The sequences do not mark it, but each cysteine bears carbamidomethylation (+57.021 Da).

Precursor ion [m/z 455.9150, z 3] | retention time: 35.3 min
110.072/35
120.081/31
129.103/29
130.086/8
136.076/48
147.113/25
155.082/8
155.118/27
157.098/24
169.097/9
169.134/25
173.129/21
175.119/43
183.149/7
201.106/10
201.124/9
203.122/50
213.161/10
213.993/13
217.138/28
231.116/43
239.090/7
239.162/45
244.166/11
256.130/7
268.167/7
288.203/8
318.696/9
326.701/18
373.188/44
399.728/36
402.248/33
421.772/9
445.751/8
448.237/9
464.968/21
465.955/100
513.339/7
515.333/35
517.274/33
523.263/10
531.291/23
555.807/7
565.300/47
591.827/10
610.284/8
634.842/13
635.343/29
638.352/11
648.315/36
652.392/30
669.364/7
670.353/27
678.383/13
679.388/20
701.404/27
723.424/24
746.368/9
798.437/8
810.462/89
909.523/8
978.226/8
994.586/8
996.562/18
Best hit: PSANSVSAHNLLR (confident, 98%)
Mods: none
Molecular formula: C57H96N20O19
Precursor error: +5.2 ppm
Intensity explained: 25%
Bonds covered: 10 of 12
Protein match: Spermatogenesis-associated protein 20 (SPATA20, Q8TB22)
Residues: 643-655
Residues the ladder does not order: S2-A3, N10-L11
Explained peaks:
110.072/35 "immonium H"
120.081/31 "unassigned"
129.103/29 "unassigned"
130.086/8 "unassigned"
136.076/48 "unassigned"
147.113/25 "unassigned"
155.082/8 "unassigned"
155.118/27 "unassigned"
157.098/24 "a2+"
169.097/9 "unassigned"
169.134/25 "unassigned"
173.129/21 "unassigned"
175.119/43 "y1+"
183.149/7 "unassigned"
201.106/10 "unassigned"
201.124/9 "unassigned"
203.122/50 "unassigned"
213.161/10 "unassigned"
213.993/13 "unassigned"
217.138/28 "unassigned"
231.116/43 "unassigned"
239.090/7 "unassigned"
239.162/45 "unassigned"
244.166/11 "unassigned"
256.130/7 "b3+"
268.167/7 "unassigned"
288.203/8 "y2+"
318.696/9 "unassigned"
326.701/18 "y5++"
373.188/44 "unassigned"
399.728/36 "unassigned"
402.248/33 "unassigned"
421.772/9 "unassigned"
445.751/8 "unassigned"
448.237/9 "unassigned"
464.968/21 "unassigned"
465.955/100 "unassigned"
513.339/7 "unassigned"
515.333/35 "y4+"
517.274/33 "unassigned"
523.263/10 "unassigned"
531.291/23 "unassigned"
555.807/7 "y10++"
565.300/47 "unassigned"
591.827/10 "unassigned"
610.284/8 "unassigned"
634.842/13 "y12++"
635.343/29 "unassigned"
638.352/11 "unassigned"
648.315/36 "unassigned"
652.392/30 "y5+"
669.364/7 "unassigned"
670.353/27 "unassigned"
678.383/13 "unassigned"
679.388/20 "unassigned"
701.404/27 "unassigned"
723.424/24 "y6+"
746.368/9 "unassigned"
798.437/8 "unassigned"
810.462/89 "y7+"
909.523/8 "y8+"
978.226/8 "unassigned"
994.586/8 "unassigned"
996.562/18 "y9+"

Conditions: In terms of species, the sample is from Homo sapiens. Tandem mass spectra were obtained by HCD.